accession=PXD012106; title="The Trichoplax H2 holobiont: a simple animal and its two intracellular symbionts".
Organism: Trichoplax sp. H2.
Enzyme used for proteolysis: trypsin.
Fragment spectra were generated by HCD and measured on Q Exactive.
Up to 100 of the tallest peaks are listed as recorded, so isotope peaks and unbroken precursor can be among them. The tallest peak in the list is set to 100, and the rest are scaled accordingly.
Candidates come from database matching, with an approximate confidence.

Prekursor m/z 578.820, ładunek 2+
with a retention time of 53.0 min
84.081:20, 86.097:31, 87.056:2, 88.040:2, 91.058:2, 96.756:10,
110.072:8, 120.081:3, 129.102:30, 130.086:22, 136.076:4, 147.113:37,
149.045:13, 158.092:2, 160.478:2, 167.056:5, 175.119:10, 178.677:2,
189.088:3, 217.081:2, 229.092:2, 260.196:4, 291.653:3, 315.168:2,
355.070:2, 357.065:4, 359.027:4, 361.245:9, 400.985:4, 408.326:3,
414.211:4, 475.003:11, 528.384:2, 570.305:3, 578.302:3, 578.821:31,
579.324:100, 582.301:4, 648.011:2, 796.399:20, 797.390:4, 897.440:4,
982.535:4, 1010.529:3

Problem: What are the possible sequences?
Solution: {"REQPAVDTLK": "98%"}

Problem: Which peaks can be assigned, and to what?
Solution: 147.113 -> y1; 260.196 -> y2; 361.245 -> y3; 414.211 -> b3; 582.301 -> b5; 291.653 -> b5²⁺; 796.399 -> b7; 897.440 -> b8; 1010.529 -> b9; 129.102 -> y1-H2O; 130.086 -> y1-NH3; 982.535 -> y9-H2O; 570.305 -> precursor-NH3²⁺; 578.821 -> precursor²⁺; 189.088 -> internal DT-CO; 217.081 -> internal DT; 84.081 -> immonium K-NH3; 86.097 -> immonium L/I; 88.040 -> immonium D

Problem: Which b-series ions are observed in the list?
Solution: b3, b5, b7, b8 and b9.

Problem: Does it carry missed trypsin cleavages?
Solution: Cleavage did not occur after R1; the total is 1.

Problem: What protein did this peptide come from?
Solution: Arf-GAP domain-containing protein (TRIADDRAFT_64381, B3SC19, Trichoplax adhaerens), residues 191 to 200.